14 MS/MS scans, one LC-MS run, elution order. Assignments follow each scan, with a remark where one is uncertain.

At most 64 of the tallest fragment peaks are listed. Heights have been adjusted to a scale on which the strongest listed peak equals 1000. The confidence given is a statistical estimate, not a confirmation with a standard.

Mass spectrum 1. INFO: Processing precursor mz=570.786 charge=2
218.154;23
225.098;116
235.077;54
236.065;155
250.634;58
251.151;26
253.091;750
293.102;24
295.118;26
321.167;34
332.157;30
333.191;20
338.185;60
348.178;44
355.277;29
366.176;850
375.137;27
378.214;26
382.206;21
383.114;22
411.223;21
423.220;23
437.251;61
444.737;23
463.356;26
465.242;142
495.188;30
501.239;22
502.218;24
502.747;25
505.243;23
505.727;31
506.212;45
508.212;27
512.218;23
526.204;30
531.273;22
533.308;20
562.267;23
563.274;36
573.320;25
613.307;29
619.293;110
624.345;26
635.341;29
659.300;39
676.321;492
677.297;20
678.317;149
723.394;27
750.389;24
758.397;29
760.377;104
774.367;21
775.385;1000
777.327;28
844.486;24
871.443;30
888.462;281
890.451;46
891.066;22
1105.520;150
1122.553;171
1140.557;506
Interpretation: DHIVGLNC(cam)GR - high
Mods: carbamidomethylation on C8 | Monoisotopic mass: 1139.5506 Da | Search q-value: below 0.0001 | Measured neutral mass: 1139.557 Da
Assigned peaks: 506.212 = y4 | 619.293 = y5 | 676.321 = y6 | 775.385 = y7 | 888.462 = y8 | 444.737 = y8²⁺ | 253.091 = b2 | 366.176 = b3 | 465.242 = b4 | 635.341 = b6 | 375.137 = y3-NH3 | 659.300 = y6-NH3 | 871.443 = y8-NH3 | 235.077 = b2-H2O | 225.098 = a2 | 338.185 = a3 | 437.251 = a4 | 562.267 = parent-NH3²⁺ | 1140.557 = parent | 251.151 = internal HI

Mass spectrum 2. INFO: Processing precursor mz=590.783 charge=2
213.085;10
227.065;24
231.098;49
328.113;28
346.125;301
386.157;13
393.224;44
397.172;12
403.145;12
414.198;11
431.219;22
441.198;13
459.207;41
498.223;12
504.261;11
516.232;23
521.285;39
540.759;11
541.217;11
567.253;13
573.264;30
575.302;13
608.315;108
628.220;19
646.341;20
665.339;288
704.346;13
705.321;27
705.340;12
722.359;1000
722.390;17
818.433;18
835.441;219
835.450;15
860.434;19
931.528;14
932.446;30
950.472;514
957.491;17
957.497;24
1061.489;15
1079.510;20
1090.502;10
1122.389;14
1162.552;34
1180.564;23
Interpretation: TEDLGGSQFAR - high
Mods: none | Monoisotopic mass: 1179.5520 Da | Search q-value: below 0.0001 | Measured neutral mass: 1179.551 Da
Assigned peaks: 393.224 = y3 | 521.285 = y4 | 608.315 = y5 | 665.339 = y6 | 722.359 = y7 | 835.441 = y8 | 950.472 = y9 | 1079.510 = y10 | 231.098 = b2 | 346.125 = b3 | 459.207 = b4 | 516.232 = b5 | 504.261 = y4-NH3 | 704.346 = y7-H2O | 705.340 = y7-NH3 | 1061.489 = y10-H2O | 213.085 = b2-H2O | 328.113 = b3-H2O | 441.198 = b4-H2O | 498.223 = b5-H2O | 1180.564 = parent

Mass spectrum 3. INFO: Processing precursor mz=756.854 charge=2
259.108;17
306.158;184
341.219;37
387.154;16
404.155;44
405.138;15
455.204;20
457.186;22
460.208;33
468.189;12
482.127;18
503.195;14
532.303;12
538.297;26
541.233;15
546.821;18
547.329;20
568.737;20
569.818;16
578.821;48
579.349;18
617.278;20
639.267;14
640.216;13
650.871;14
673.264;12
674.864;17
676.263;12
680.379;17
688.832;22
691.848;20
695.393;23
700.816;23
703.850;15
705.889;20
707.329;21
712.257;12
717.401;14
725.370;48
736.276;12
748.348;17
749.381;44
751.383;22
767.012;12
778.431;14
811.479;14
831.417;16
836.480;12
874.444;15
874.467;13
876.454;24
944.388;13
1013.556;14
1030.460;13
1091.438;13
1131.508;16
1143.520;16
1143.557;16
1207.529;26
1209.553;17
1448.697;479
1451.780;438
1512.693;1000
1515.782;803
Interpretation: LVQFDRDM(ox)ADMR - fairly high
Mods: oxidation on M8 | Monoisotopic mass: 1511.6861 Da | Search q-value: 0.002 | Measured neutral mass: 1511.693 Da
Assigned peaks: 306.158 = y2 | 639.267 = y5 | 341.219 = b3 | 874.444 = b7 | 1207.529 = b10 | 404.155 = y3-NH3 | 736.276 = y6-H2O | 748.348 = parent-NH3²⁺ | 1512.693 = parent

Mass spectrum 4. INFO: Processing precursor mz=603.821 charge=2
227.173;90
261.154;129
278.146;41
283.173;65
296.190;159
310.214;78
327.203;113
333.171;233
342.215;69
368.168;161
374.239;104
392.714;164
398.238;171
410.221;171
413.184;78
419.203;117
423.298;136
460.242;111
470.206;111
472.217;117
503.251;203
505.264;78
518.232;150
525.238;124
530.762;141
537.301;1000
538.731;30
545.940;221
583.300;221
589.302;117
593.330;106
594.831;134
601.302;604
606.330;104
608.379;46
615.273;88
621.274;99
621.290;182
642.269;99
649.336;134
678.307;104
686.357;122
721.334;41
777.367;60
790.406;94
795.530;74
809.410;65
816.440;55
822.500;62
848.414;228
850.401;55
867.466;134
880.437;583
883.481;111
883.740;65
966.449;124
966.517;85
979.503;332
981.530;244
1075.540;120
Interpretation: AGVVAAHPPM(ox)GAL - fairly high
Mods: oxidation on M10 | Monoisotopic mass: 1205.6227 Da | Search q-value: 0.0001 | Measured neutral mass: 1205.627 Da
Assigned peaks: 601.302 = y6 | 809.410 = y8 | 880.437 = y9 | 979.503 = y10 | 327.203 = b4 | 398.238 = b5 | 606.330 = b7 | 1075.540 = b12 | 537.301 = y6-CH4SO | 816.440 = y9-CH4SO | 883.481 = b10-CH4SO | 470.206 = internal PPM(ox)GA

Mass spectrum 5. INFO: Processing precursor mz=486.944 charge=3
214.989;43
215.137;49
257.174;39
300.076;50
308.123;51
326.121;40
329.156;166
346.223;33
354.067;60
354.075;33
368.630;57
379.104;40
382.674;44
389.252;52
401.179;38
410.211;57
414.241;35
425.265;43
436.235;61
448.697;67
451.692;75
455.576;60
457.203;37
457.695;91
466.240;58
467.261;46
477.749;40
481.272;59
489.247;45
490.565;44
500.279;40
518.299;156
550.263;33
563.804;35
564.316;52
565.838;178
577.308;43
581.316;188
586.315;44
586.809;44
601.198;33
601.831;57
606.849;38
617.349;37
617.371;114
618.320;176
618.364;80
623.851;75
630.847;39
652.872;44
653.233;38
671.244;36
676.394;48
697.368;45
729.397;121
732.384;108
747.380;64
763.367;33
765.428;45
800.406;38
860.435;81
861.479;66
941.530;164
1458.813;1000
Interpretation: GRDIRPFVETLR - high
Mods: none | Monoisotopic mass: 1457.8103 Da | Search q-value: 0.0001 | Measured neutral mass: 1457.810 Da
Assigned peaks: 389.252 = y3 | 518.299 = y4 | 617.371 = y5 | 861.479 = y7 | 565.838 = y9²⁺ | 329.156 = b3 | 941.530 = b8 | 586.315 = b10²⁺ | 500.279 = y4-H2O | 581.316 = b5-NH3 | 577.308 = b10-H2O²⁺ | 481.272 = parent-NH3³⁺ | 1458.813 = parent

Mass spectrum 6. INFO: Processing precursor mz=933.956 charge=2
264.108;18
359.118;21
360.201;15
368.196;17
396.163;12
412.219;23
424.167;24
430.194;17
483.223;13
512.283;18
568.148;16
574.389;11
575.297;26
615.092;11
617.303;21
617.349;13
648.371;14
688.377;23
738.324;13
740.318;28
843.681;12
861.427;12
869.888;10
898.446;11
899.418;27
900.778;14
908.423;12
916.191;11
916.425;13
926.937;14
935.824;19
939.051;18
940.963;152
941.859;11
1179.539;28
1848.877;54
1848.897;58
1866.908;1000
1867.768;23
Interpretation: DGNHSGGLGLVGDIGGTNAR - fairly high
Mods: none | Monoisotopic mass: 1865.8980 Da | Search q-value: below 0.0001 | Measured neutral mass: 1865.897 Da
Assigned peaks: 360.201 = y3 | 575.297 = y6 | 688.377 = y7 | 424.167 = b4 | 738.324 = b8 | 908.423 = b10 | 1179.539 = b13 | 396.163 = a4 | 1866.908 = parent

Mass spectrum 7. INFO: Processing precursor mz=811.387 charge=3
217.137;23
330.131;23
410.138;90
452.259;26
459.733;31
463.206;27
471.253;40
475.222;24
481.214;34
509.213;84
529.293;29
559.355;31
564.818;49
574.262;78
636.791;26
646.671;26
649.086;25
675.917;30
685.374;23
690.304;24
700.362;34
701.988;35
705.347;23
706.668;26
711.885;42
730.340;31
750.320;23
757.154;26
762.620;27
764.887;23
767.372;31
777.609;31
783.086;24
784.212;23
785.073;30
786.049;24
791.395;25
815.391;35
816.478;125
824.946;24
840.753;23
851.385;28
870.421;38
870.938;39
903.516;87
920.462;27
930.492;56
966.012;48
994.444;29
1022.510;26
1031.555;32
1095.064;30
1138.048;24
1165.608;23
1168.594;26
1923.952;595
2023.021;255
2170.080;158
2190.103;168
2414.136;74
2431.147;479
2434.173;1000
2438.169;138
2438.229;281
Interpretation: M(ox)DFVSVNC(cam)PHTPATYHLLSAR - fairly high
Mods: oxidation on M1 and carbamidomethylation on C8 | Monoisotopic mass: 2431.1413 Da | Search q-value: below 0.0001 | Measured neutral mass: 2431.139 Da
Assigned peaks: 559.355 = y5 | 1031.555 = y9 | 564.818 = y10²⁺ | 1923.952 = y17 | 2023.021 = y18 | 2170.080 = y19 | 410.138 = b3 | 509.213 = b4 | 481.214 = a4

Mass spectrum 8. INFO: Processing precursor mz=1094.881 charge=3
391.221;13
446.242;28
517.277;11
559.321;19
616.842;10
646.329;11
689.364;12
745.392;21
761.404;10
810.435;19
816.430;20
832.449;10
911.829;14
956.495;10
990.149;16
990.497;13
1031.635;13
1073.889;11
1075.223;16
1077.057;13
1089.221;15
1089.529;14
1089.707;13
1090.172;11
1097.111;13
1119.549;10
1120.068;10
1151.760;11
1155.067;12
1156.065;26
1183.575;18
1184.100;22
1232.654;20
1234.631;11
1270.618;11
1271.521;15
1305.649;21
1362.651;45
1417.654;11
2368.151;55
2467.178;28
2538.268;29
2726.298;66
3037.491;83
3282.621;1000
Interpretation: FVAQIDAATGAM(ox)GWTQPTSTPIHAAPTVVDGR - fairly high
Mods: oxidation on M12 | Monoisotopic mass: 3281.6139 Da | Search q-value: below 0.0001 | Measured neutral mass: 3281.621 Da
Assigned peaks: 1232.654 = y12 | 616.842 = y12²⁺ | 761.404 = y15²⁺ | 1119.549 = y21²⁺ | 1155.067 = y22²⁺ | 1183.575 = y23²⁺ | 2467.178 = y24 | 2538.268 = y25 | 1362.651 = y27²⁺ | 446.242 = b4 | 559.321 = b5 | 745.392 = b7 | 816.430 = b8 | 1270.618 = b25²⁺ | 956.495 = b10-H2O | 1417.654 = b14-H2O | 1089.221 = parent-NH3³⁺ | 3282.621 = parent

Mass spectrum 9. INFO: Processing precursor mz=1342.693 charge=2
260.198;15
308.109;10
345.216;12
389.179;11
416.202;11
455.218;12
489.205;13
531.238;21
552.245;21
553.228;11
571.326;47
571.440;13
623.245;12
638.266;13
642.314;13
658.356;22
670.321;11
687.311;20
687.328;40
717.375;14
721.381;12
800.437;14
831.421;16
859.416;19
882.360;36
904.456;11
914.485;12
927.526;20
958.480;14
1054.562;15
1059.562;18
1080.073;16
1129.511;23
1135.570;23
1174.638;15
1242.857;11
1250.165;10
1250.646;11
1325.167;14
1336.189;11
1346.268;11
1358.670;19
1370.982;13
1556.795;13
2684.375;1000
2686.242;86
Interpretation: VSTQDGVATVTLADPTTLNAASPEVAR - fairly high
Mods: none | Monoisotopic mass: 2683.3665 Da | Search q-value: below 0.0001 | Measured neutral mass: 2683.371 Da
Assigned peaks: 571.326 = y5 | 658.356 = y6 | 800.437 = y8 | 914.485 = y9 | 721.381 = y14²⁺ | 531.238 = b5 | 687.328 = b7 | 859.416 = b9 | 958.480 = b10 | 1358.670 = b14 | 1556.795 = b16 | 670.321 = b7-NH3 | 831.421 = a9 | 2684.375 = parent

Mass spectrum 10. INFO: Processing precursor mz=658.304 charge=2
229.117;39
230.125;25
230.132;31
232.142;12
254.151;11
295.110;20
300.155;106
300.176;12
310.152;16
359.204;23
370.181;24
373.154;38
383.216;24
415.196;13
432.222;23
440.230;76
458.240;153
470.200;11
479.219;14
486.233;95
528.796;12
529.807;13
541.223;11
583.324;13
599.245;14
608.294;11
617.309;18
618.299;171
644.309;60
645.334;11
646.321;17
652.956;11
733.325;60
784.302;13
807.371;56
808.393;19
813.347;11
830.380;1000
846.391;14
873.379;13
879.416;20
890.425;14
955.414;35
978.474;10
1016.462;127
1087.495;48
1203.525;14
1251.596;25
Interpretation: LDAWPDWAEGR - high
Mods: none | Monoisotopic mass: 1314.5993 Da | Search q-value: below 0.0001 | Measured neutral mass: 1314.593 Da
Assigned peaks: 232.142 = y2 | 432.222 = y4 | 618.299 = y5 | 733.325 = y6 | 830.380 = y7 | 1016.462 = y8 | 1087.495 = y9 | 229.117 = b2 | 300.155 = b3 | 486.233 = b4 | 955.414 = b8 | 415.196 = y4-NH3 | 813.347 = y7-NH3 | 458.240 = a4 | 470.200 = internal DAWP | 599.245 = internal PDWAE

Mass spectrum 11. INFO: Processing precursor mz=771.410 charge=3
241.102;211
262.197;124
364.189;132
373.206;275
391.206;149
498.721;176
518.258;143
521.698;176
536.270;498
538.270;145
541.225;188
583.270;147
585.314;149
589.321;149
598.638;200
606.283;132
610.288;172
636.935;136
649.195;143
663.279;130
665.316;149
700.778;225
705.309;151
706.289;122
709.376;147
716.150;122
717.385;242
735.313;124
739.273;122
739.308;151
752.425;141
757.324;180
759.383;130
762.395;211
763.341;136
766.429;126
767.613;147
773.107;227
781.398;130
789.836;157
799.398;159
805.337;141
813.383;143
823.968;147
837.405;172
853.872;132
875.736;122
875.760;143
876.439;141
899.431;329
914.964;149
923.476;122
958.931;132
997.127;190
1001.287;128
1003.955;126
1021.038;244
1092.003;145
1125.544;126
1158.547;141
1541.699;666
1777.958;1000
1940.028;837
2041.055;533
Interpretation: TGITYMLVTPADDKGFDKVIK - low
Measured neutral mass: 2311.208 Da
Assigned peaks: 717.385 = y13²⁺ | 1940.028 = y17 | 2041.055 = y18 | 1021.038 = y18²⁺ | 373.206 = b4 | 536.270 = b5 | 518.258 = b5-H2O | 762.395 = b7-H2O

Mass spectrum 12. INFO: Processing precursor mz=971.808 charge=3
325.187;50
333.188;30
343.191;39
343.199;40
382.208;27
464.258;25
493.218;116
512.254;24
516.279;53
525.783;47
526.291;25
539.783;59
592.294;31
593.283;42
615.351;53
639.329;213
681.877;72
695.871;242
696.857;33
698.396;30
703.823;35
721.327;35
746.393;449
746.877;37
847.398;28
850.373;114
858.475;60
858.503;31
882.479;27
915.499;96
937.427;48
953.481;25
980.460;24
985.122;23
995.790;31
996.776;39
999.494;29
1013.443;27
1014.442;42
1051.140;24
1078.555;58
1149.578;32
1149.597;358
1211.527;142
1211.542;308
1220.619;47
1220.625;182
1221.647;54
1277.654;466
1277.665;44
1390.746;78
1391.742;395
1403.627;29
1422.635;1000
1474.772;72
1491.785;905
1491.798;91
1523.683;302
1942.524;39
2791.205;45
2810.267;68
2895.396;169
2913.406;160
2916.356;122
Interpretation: VPGVYVTAAGYAAGITPNPTYEEVC(cam)TGR - fairly high; PVGVYVTAAGYAAGITPNPTYEEVC(cam)TGR - very low
The peaks leave doubt about the order of one residue pair.
Mods: carbamidomethylation on C25 | Monoisotopic mass: 2912.4015 Da | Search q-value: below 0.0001 | Measured neutral mass: 2912.402 Da
Assigned peaks for the first candidate: 333.188 = y3 | 493.218 = y4 | 592.294 = y5 | 721.327 = y6 | 850.373 = y7 | 1013.443 = y8 | 1211.542 = y10 | 1422.635 = y12 | 1523.683 = y13 | 847.398 = y15²⁺ | 516.279 = b5 | 615.351 = b6 | 858.475 = b9 | 915.499 = b10 | 1078.555 = b11 | 1149.597 = b12 | 1220.625 = b13 | 1277.654 = b14 | 1390.746 = b15 | 1491.785 = b16 | 698.396 = b7-H2O | 2913.406 = parent | 343.199 = internal VTAA

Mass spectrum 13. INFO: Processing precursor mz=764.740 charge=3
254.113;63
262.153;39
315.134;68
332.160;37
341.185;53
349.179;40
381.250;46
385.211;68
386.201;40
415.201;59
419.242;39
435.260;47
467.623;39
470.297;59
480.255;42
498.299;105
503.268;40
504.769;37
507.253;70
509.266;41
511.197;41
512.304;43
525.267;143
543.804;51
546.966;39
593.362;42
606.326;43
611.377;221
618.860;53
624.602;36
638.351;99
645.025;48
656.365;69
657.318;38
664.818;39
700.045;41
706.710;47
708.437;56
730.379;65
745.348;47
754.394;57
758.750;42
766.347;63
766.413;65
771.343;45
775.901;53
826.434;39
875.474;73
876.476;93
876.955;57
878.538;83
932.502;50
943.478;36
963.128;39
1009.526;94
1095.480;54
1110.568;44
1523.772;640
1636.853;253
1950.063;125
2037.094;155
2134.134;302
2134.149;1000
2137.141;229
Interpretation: SAPSSLILPGLM(ox)TPSGGYKPFR - fairly high
Mods: oxidation on M12 | Monoisotopic mass: 2291.1984 Da | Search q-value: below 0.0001 | Measured neutral mass: 2291.198 Da
Assigned peaks: 419.242 = y3 | 504.769 = y9²⁺ | 1523.772 = y14 | 1636.853 = y15 | 875.474 = y16²⁺ | 1950.063 = y18 | 2037.094 = y19 | 2134.134 = y20 | 656.365 = b7 | 525.267 = b6-H2O | 638.351 = b7-H2O | 381.250 = internal ILPG | 385.211 = internal PSSL | 415.201 = internal PGLM(ox) | 611.377 = internal PSSLIL

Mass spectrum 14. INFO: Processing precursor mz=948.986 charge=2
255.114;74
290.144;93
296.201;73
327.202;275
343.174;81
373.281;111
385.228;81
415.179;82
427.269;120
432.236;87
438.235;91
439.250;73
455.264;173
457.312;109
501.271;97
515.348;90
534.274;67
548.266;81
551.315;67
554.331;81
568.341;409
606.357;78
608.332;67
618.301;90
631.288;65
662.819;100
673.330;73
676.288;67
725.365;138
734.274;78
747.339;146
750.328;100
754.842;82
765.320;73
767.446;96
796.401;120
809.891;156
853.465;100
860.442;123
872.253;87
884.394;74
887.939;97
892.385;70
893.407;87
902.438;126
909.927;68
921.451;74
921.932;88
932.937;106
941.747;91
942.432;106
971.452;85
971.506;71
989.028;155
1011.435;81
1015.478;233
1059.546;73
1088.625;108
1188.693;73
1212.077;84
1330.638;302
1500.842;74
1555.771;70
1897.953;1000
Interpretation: QAAALLGPEWIGEEAWR - fairly high
Mods: none | Monoisotopic mass: 1895.9530 Da | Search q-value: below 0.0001 | Measured neutral mass: 1895.957 Da
Assigned peaks: 432.236 = y3 | 747.339 = y6 | 860.442 = y7 | 1555.771 = y13 | 455.264 = b5 | 568.341 = b6 | 438.235 = b5-NH3 | 551.315 = b6-NH3 | 608.332 = b7-NH3 | 427.269 = a5

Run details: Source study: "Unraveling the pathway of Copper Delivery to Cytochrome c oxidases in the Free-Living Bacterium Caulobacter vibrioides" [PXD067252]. Sample organism: Caulobacter vibrioides NA1000. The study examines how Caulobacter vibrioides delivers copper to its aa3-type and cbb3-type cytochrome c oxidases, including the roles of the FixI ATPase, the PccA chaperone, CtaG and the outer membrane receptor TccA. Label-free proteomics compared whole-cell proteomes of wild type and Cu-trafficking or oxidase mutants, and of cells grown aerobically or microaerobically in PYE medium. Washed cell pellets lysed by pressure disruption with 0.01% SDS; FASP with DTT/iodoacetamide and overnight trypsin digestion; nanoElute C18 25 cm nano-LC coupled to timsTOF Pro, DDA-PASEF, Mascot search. Sample conditions: strain: NA1000; material: whole cells. Digestion: trypsin. Data were collected on timsTOF Pro.